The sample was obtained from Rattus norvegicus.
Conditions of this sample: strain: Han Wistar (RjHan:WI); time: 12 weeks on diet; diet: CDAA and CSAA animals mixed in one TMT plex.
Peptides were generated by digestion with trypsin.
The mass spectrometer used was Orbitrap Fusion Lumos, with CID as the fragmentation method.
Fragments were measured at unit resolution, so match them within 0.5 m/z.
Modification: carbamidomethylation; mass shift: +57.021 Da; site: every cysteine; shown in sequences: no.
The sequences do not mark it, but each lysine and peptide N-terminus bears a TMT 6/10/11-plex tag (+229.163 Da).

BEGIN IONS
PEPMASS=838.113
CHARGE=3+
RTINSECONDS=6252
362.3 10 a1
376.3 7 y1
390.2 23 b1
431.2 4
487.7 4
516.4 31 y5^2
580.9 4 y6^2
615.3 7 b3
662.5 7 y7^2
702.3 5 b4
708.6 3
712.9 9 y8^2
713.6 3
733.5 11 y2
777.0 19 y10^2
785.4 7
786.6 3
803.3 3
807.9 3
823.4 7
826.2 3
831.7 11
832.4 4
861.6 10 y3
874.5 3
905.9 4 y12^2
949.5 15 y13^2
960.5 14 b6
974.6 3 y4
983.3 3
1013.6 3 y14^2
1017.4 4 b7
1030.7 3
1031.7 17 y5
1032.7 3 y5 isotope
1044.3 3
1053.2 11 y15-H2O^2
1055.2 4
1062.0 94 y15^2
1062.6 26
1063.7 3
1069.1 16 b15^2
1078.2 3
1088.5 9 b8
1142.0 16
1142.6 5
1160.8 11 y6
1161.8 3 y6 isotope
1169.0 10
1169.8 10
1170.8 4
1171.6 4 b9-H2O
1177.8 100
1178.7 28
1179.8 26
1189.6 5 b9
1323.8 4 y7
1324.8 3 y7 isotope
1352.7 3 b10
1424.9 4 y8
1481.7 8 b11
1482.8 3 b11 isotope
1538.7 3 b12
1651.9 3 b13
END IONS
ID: CPQSEEGATYEGIQKK (99%)
Modifications: only the fixed ones
Molecular formula: C100[13C]12H181N24[15N]3O35S
Intensity explained: 57%
Cleavages seen: 14 of 15
Observed mass: 2511.317 Da
Order taken from the database: none